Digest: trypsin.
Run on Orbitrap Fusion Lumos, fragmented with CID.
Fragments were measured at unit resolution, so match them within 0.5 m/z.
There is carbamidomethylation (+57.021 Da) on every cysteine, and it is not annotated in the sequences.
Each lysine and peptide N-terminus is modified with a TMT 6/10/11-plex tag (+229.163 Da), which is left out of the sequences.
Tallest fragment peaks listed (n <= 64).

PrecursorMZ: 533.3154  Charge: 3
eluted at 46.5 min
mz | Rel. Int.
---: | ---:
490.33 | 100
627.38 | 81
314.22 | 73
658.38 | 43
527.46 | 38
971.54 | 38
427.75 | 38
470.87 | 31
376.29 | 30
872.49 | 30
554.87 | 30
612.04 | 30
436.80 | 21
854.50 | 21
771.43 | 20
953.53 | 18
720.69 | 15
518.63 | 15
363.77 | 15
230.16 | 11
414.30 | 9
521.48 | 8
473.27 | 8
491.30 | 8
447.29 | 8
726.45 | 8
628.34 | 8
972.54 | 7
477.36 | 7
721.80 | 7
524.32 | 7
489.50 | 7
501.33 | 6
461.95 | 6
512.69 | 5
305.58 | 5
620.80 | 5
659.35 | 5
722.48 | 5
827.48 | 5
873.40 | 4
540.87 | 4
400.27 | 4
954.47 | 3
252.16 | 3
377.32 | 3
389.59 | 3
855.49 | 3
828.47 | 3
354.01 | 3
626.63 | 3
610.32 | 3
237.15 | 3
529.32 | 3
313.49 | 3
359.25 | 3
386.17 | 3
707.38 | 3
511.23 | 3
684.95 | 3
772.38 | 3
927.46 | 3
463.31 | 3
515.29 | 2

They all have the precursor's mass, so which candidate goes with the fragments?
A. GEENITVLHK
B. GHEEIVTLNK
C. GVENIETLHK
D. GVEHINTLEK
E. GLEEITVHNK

Answer E: GLEEITVHNK.

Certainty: confident
Peak labels:
y6 3+ or y3 2+	314.22
y1-NH3	359.25
y4 2+	363.77
y1	376.29
b2	400.27
y5 2+	414.30
b6-H2O 2+	427.75
b6 2+	436.80
y6 2+	470.87
y2-NH3	473.27
y2	490.33
y2 13C	491.30
a3	501.33
precursor-H2O 3+	527.46
b3	529.32
b8 2+	554.87
y3-NH3	610.32
b9 2+	612.04
y3	627.38
y3 13C	628.34
b4	658.38
b4 13C	659.35
y4	726.45
b5	771.43
b5 13C	772.38
y5	827.48
b6-H2O	854.50
b6-H2O 13C	855.49
b6	872.49
b6 13C	873.40
b7-H2O	953.53
b7-H2O 13C	954.47
b7	971.54
b7 13C	972.54